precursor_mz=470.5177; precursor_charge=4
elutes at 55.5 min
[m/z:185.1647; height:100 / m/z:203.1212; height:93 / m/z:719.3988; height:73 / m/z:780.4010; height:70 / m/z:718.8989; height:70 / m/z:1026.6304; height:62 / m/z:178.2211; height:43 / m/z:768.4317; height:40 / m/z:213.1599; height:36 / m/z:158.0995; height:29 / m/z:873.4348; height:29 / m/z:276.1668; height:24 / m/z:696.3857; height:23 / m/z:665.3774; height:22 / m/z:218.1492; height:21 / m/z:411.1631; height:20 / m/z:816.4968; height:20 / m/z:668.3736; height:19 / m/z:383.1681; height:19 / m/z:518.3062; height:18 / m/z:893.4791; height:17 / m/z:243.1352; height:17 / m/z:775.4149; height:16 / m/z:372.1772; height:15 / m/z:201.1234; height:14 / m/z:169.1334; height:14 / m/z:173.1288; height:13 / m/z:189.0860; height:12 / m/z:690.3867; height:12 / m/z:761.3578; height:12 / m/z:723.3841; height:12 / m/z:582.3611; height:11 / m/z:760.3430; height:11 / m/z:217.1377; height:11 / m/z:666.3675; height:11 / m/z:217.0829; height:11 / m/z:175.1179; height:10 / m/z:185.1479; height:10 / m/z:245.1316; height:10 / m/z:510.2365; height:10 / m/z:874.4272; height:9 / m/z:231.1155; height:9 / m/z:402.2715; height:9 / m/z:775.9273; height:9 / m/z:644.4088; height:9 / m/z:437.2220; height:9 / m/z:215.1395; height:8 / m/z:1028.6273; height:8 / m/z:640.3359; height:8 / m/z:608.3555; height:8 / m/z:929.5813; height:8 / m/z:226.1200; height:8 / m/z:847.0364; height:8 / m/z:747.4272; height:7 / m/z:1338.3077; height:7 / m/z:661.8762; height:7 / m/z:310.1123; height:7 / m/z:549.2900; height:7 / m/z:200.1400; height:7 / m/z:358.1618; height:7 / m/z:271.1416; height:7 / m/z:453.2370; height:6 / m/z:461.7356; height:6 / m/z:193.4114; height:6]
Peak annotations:
185.1647	a2
719.3988	y13²⁺ isotope
718.8989	y13²⁺
1026.6304	y9
768.4317	y14²⁺
213.1599	b2
218.1492	y2
411.1631	int. TGDH
816.4968	y7
668.3736	y12²⁺
201.1234	y2-NH3
402.2715	y4
644.4088	y5
929.5813	y8
310.1123	int. GDH
200.1400	y2-H2O
Call: VIMVTGDHPITAK(+114.04)AIAK
Probability correct: 99%
Molecular formula: C83H143N23O24S; Calculated monoisotopic mass: 1878.0397 Da; Precursor mass error: +1.1 ppm; Matched intensity: 41%

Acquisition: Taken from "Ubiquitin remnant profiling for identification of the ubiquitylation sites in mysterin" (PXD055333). Sample source (organism): Homo sapiens. Sample details: strain: HEK293T; material: cells; genotype: mysterin wild type overexpression; extract: K-ε-GG ubiquitin remnant peptide enrichment. The proteins had been digested by trypsin. Peptides were fragmented with HCD and the spectra were recorded on Orbitrap Fusion Lumos.